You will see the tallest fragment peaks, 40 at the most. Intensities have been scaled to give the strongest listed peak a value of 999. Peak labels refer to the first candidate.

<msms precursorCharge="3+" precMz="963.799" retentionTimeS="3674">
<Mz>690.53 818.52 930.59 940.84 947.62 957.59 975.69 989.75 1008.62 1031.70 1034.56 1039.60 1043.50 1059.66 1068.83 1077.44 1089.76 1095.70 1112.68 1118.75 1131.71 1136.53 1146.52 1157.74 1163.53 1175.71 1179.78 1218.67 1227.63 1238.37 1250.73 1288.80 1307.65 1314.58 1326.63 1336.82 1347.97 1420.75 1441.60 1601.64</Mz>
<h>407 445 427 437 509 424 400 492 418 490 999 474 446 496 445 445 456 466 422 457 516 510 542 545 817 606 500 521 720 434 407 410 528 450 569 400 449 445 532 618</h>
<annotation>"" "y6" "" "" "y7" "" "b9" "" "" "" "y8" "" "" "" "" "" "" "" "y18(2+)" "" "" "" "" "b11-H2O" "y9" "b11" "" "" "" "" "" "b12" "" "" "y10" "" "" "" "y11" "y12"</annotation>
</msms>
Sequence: ETPLKPIPVEALC(+57.02)DYESEQC(+57.02)QLNR
Certainty: 90%
Modifications: carbamidomethylation on C13 and carbamidomethylation on C20; Monoisotopic mass: 2888.3684 Da; Intensity explained: 34%; Bond coverage: 10 of 23; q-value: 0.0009; Organism: Pogona vitticeps

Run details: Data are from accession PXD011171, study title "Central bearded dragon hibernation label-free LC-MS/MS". The specimen is from Pogona vitticeps. The proteins had been digested by trypsin. The mass spectrometer used for acquisition was Orbitrap Fusion Lumos. Fragments were measured at unit resolution, so match them within 0.5 m/z.